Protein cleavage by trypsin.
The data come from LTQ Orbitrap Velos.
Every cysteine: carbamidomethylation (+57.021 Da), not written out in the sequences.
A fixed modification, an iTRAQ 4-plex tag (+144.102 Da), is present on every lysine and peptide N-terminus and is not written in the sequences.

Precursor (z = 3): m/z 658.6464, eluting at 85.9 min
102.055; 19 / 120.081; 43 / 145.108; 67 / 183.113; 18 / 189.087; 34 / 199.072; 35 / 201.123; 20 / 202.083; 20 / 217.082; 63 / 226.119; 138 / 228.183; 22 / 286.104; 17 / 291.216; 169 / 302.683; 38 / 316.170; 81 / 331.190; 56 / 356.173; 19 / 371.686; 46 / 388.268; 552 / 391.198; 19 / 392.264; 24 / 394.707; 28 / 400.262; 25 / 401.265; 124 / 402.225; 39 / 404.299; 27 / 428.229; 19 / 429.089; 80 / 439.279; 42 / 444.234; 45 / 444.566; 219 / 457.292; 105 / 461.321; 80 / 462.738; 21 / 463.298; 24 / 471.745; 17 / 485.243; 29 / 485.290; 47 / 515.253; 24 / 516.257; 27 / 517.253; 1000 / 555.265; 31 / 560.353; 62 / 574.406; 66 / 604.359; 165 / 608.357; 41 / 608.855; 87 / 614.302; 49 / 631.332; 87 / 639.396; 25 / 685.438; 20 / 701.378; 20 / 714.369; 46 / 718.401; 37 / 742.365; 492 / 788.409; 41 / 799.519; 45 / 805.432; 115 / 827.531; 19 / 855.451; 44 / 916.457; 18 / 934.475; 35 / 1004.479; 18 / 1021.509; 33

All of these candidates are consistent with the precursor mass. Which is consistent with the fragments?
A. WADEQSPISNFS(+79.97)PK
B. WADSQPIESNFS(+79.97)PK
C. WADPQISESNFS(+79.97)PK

C, peptide WADPQISESNFS(+79.97)PK. Per candidate, the matched b and y ions number 6 for A, 6 for B and 9 for C.

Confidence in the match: confident, 99%
Marked peaks:
mz,ion
291.22,y(1)
388.27,y(2)
555.27,y(3)
331.19,b(1)
402.23,b(2)
517.25,b(3)
614.30,b(4)
742.37,b(5)
855.45,b(6)
457.29,y(3)-H3PO4
604.36,y(4)-H3PO4
302.68,y(4)-H3PO4²⁺
718.40,y(5)-H3PO4
805.43,y(6)-H3PO4
934.48,y(7)-H3PO4
1021.51,y(8)-H3PO4
714.37,a(5)
183.11,internal IS-H2O
189.09,internal SE-CO
199.07,internal SE-H2O
201.12,internal IS
202.08,internal SN
217.08,internal SE
226.12,internal PQ
102.06,imm E
120.08,imm F
145.11,intact tag